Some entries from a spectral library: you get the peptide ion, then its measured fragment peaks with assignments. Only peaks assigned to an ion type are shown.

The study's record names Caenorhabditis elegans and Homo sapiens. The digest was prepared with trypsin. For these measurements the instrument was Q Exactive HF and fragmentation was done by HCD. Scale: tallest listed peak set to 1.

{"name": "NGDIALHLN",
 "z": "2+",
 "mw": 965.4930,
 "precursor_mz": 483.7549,
 "MZ": [86.097,87.056,88.040,110.072,133.061,144.077,155.045,172.072,223.156,251.150,270.072,287.099,322.187,364.234,383.203,435.274,496.290,550.295,567.329],
 "rel": [1.00,0.41,0.53,0.53,0.13,0.22,0.12,0.48,0.12,0.42,0.11,0.28,0.39,0.09,0.42,0.17,0.14,0.11,0.25],
 "label": ["immonium L/I","a1","immonium D","immonium H","y1","a2","b2-NH3","b2","int LH-CO","int LH","b3-NH3","b3","int ALH","int LHL","y3","int IALH","y4","y5-NH3","y5"]}
How sure: 99%

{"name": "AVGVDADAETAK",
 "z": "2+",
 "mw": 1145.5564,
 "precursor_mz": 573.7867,
 "MZ": [84.081,102.056,129.102,143.118,147.112,157.097,171.113,173.092,187.072,200.137,201.123,218.150,228.134,272.123,302.098,319.198,373.135,448.241,519.278,634.305,705.339,820.369,919.430,976.458],
 "rel": [0.05,0.03,0.40,1.00,0.08,0.11,0.41,0.03,0.03,0.03,0.04,0.07,0.30,0.05,0.05,0.16,0.04,0.05,0.12,0.09,0.14,0.27,0.02,0.30],
 "label": ["immonium K-NH3","immonium E","y1-H2O","a2","y1","int VG","b2","int TA","int DA","a3","y2-NH3","y2","b3","int GVD","int DAD","y3","int DADA","y4","y5","y6","y7","y8","y9","y10"]}
How sure: 99%

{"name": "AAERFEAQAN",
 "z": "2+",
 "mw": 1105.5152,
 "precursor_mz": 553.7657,
 "MZ": [84.045,87.056,101.071,102.055,115.087,120.081,133.061,143.082,187.072,200.103,204.098,352.671,388.188,428.226,704.337,747.381,775.375,875.438,903.435,946.474,974.471],
 "rel": [0.14,0.14,0.22,0.06,0.15,0.04,1.00,0.15,0.30,0.14,0.31,0.06,0.05,0.09,0.31,0.06,0.31,0.17,0.35,0.19,0.09],
 "label": ["immonium E-H2O","immonium N","immonium Q","immonium E","a2","immonium F","y1","b2","y2-NH3","int AQ","y2","b6 2+","b7 2+","b4","b6","a7","b7","a8","b8","a9","b9"]}
How sure: 99%